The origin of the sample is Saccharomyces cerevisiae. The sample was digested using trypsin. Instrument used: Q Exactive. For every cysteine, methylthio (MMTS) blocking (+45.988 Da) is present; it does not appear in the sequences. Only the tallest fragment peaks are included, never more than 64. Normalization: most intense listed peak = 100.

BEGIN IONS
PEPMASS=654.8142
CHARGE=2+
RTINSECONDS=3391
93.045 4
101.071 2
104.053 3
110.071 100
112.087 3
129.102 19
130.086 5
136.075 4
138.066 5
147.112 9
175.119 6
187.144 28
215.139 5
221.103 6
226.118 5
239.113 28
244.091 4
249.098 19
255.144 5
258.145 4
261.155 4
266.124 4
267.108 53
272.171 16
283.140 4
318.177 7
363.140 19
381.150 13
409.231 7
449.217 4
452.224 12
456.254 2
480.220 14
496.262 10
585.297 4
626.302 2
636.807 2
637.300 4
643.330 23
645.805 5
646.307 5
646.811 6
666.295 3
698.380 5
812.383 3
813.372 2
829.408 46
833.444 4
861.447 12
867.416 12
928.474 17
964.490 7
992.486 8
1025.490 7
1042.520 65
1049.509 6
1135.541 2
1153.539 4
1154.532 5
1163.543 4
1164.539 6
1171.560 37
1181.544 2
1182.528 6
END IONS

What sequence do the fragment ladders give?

The neutral mass of the precursor (m/z 654.8142, 2+) is 1307.614 Da.

The y series goes from the C-terminus, and its starting value is water plus a proton (19.018):
y1 175.119: +156.101 = R
y2 272.171: +97.052 = P
y3 409.231: +137.060 = H
y4 496.262: +87.031 = S
y5 643.330: +147.068 = F
y6 829.408: +186.078 = W
y7 928.474: +99.066 = V
y8 1042.520: +114.046 = N
y9 1171.560: +129.040 = E
From the last y ion up to MH+: 137.06 = H

b-ion ladder, read starting at the N-terminus, from a single proton (1.007):
b2 267.108: +266.101 = a gap consistent with E + H
b3 381.150: +114.042 = N
b4 480.220: +99.070 = V
b5 666.295: +186.075 = W
b6 813.372: +147.077 = F

HENVWFSHPR is the matched peptide, and its calculated mass is 1307.616 Da.

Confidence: 99%
Peak assignments:
imm H	110.071
imm R-NH3	112.087
y1	175.119
a2	239.113
int. EN	244.091
b2-H2O	249.098
y2-NH3	255.144
b2	267.108
y2	272.171
b3-H2O	363.140
b3	381.150
y3	409.231
a4	452.224
b4	480.220
y4	496.262
y5-NH3	626.302
y5	643.330
p-H2O^2	645.805
p-NH3^2	646.307
p-NH3^2+i	646.811
b5	666.295
y6-NH3	812.383
b6	813.372
y6	829.408
y7	928.474
y8-NH3	1025.490
y8	1042.520
y9-H2O	1153.539
y9-NH3	1154.532
y9	1171.560